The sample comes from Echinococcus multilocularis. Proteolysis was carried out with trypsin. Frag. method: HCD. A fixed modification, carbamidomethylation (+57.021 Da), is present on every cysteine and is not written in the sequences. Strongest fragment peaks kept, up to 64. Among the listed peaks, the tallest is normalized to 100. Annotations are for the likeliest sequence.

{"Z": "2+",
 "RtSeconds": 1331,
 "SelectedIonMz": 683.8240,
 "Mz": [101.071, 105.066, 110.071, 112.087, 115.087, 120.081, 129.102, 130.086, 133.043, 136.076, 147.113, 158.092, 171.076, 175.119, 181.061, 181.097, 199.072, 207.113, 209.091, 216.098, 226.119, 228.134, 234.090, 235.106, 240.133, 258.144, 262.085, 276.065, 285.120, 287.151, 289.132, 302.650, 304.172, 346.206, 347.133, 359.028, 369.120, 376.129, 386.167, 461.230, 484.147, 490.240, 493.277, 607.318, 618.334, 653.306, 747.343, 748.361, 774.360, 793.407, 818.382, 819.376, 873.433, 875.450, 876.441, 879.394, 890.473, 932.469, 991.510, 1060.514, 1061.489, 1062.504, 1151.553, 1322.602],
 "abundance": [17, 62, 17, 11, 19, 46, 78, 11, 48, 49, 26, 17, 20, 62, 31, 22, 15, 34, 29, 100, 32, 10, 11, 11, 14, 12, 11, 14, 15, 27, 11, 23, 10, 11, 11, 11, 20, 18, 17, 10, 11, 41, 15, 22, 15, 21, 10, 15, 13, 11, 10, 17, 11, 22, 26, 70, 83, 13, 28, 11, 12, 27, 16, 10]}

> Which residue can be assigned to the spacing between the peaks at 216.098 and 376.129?
It works out to 160.031, which fits cysteine (C) with carbamidomethylation (residue mass 160.031).

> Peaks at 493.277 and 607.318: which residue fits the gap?
The spacing of 114.041 matches asparagine (N), whose residue mass is 114.043.

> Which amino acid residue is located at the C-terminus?
Lysine [K].

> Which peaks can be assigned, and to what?
101.071 → immonium Q
120.081 → immonium F
129.102 → y1-H2O
130.086 → y1-NH3
133.043 → immonium C(cam)
147.113 → y1
199.072 → b2-NH3
216.098 → b2
258.144 → y2-NH3
346.206 → y3
376.129 → b3
493.277 → y4
607.318 → y5
890.473 → y8
991.510 → y9
1151.553 → y10

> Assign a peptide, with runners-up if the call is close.
1. SQCTPSVNFAQK: very high

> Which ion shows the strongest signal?
The peak at m/z 216.098 belongs to b2, i.e. the first 2 residues (SQ), charge 1+.

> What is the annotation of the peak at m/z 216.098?
The identity of the m/z 216.098 peak is b2: the first 2 residues (SQ), charge 1+.

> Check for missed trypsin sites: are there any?
No missed sites.

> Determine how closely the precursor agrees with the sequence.
The expected m/z is 683.8246, making the error -0.9 ppm.